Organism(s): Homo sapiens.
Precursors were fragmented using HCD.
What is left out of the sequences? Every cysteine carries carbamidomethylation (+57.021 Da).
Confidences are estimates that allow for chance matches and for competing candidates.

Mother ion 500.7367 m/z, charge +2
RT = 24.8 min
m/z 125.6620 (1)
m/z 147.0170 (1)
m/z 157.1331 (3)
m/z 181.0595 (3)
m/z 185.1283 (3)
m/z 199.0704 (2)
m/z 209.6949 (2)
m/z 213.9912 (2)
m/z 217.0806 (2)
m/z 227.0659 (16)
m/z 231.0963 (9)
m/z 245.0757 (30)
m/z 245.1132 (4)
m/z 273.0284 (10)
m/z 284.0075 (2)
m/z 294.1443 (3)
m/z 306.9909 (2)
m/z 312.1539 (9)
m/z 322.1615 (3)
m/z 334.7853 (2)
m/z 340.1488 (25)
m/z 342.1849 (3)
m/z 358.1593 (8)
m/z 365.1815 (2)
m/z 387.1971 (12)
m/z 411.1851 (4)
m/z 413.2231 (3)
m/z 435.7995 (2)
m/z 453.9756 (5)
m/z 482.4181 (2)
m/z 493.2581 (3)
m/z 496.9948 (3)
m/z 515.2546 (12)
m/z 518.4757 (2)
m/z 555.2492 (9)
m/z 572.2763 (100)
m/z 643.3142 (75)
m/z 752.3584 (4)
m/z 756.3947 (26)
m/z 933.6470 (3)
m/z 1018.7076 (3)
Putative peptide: EDLAGQRPD - secure, 99%
Elemental formula: C40H65N13O17
Precursor mass error: -3.3 ppm
Matched intensity: 83%
Backbone bonds with an ion: 6 of 8
Protein: Arylsulfatase I (ARSI, Q5FYB1)
Residues: 475-483
Protein's organism: Homo sapiens
Stretches of unproven order: E1-D2, P8-D9
Explained peaks: 572.2763 y5; 643.3142 y6; 245.0757 b2; 756.3947 y7; 340.1488 b3-H2O; 227.0659 b2-H2O; 387.1971 y3; 515.2546 y4; 555.2492 y5-NH3; 231.0963 y2; 358.1593 b3; 752.3584 b7-H2O; 411.1851 b4-H2O; 342.1849 int GQR; 185.1283 int LA; 413.2231 int AGQR; 157.1331 int LA-CO; 322.1615 y6^2+; 217.0806 a2